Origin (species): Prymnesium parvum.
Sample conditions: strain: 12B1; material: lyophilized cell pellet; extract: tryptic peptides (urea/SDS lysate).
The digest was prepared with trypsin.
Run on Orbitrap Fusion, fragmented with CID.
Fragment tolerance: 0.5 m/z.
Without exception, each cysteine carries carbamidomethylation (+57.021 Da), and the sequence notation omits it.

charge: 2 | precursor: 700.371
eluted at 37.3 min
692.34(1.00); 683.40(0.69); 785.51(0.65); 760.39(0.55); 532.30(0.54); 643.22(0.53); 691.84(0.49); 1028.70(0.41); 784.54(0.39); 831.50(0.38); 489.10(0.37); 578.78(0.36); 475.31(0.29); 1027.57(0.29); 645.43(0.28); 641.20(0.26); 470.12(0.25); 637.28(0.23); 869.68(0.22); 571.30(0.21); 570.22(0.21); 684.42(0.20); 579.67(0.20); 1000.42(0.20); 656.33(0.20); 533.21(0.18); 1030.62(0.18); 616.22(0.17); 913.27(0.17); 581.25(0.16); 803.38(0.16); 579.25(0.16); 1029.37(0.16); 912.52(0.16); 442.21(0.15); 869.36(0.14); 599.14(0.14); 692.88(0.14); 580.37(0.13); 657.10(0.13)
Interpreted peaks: b4-H2O+ = 470.12 | y5+ = 489.10 | y6-NH3+ = 571.30 | y11++ = 578.78 | b5-NH3+ = 599.14 | b5+ = 616.22 | y12++ = 643.22 | precursor-NH3++ = 692.34 | y8+ = 784.54 | y9+ = 912.52 | y10+ = 1027.57
Top hit: DEKDQPVVVSGVK (confidence 0.99)
Formula: C60H102N16O22 | Theoretical neutral mass: 1398.7355 Da | Matched intensity: 33% | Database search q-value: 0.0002 | Protein match: Uricase (AB1Y20_015332, A0AB34K0E8) | Protein positions: 174-186 | Protein's organism: Prymnesium parvum | Measured neutral mass: 1398.727 Da | Residues the ladder does not order: P6-V8, V9-K13